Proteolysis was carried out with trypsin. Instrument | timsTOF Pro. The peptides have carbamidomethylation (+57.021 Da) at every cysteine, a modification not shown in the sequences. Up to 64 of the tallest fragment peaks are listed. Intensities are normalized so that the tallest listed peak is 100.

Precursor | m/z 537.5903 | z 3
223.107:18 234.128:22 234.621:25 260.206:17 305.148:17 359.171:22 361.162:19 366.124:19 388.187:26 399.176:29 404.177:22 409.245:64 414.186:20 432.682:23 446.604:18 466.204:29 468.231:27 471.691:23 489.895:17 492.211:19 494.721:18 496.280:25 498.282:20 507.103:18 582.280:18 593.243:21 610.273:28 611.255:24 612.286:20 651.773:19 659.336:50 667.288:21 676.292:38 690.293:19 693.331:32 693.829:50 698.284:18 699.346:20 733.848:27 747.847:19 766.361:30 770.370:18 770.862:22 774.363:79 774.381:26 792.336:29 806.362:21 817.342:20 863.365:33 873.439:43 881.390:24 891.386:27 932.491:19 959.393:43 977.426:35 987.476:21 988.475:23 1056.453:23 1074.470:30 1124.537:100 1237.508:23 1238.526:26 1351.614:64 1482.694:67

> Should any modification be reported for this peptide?
No, nothing to report.

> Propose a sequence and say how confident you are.
#1 AGPNFHNVDYSYVK (confident)

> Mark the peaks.
ion	m/z
internal PNF	359.17
b7-NH3++	361.16
internal NFH	399.18
y3	409.25
internal HNVD	466.20
internal NVDY	492.21
y4	496.28
b11-NH3++	593.24
internal PNFHN	610.27
y5	659.34
y11++	693.33
y11++ iso1	693.83
y13++	770.37
y6	774.36
y7	873.44
y8	987.48
y8 iso1	988.48
y9	1124.54
y12	1482.69

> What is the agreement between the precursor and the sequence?
That is an error of -2.1 ppm, since the calculated m/z is 537.5914.

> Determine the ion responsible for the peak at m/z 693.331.
What appears at m/z 693.331 is y11++, namely the last 11 residues (NFHNVDYSYVK), charge 2+.

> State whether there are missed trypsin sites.
No.